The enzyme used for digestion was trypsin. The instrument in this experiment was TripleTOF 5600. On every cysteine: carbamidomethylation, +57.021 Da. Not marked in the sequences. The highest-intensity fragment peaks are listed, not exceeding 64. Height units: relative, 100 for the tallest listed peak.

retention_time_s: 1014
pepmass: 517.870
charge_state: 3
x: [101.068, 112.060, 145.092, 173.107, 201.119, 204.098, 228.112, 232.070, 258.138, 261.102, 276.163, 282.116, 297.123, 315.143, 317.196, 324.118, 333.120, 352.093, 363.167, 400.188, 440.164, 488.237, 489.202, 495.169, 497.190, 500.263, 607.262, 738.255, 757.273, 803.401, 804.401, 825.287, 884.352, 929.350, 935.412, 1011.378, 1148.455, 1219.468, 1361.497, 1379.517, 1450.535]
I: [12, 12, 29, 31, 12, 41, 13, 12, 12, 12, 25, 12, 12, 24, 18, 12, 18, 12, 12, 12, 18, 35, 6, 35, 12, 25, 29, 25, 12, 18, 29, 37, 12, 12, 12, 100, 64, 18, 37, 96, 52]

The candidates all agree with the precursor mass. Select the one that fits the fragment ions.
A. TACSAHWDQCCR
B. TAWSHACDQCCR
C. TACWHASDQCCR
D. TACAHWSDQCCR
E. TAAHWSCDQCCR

Answer: D
Per candidate, the matched b and y ions number 6 for A, 4 for B, 7 for C, 9 for D and 4 for E.

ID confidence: very high, 99%
Interpreted peaks: 738.255 -> y5, 825.287 -> y6, 1011.378 -> y7, 1148.455 -> y8, 1219.468 -> y9, 1379.517 -> y10, 1450.535 -> y11, 333.120 -> b3, 929.350 -> b8, 497.190 -> y7-18^2+, 1361.497 -> y10-18